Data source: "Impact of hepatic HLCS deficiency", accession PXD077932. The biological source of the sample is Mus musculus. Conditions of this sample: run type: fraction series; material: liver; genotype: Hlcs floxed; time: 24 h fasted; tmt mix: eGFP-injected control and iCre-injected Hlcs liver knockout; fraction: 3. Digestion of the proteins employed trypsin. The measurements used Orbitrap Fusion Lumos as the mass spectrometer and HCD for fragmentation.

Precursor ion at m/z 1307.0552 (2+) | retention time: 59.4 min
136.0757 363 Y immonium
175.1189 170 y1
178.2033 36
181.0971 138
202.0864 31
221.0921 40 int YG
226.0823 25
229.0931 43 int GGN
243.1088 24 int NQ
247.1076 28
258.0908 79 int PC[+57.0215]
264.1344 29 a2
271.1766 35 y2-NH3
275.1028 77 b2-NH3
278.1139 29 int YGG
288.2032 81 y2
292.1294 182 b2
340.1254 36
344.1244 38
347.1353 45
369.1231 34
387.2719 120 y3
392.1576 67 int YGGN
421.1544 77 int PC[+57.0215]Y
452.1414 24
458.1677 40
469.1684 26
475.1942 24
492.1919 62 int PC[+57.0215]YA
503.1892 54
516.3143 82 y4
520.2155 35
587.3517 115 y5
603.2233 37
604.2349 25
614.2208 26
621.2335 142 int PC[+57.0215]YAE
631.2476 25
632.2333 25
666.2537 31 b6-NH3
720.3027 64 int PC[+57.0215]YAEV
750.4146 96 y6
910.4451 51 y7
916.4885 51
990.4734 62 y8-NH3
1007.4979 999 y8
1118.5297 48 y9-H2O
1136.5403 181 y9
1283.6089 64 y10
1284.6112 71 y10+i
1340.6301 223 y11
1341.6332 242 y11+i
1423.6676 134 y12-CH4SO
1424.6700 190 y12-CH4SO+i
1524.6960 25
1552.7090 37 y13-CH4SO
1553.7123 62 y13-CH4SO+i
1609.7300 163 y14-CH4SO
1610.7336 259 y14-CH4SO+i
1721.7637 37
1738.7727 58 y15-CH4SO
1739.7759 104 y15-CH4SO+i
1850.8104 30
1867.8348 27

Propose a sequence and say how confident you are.
YQYGGNQEGEM[+15.9949]GFEPC[+57.0215]YAEVLR
Confidence: high

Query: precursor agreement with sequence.
The theoretical value, m/z 1307.0547, yields a relative error of +0.4 ppm.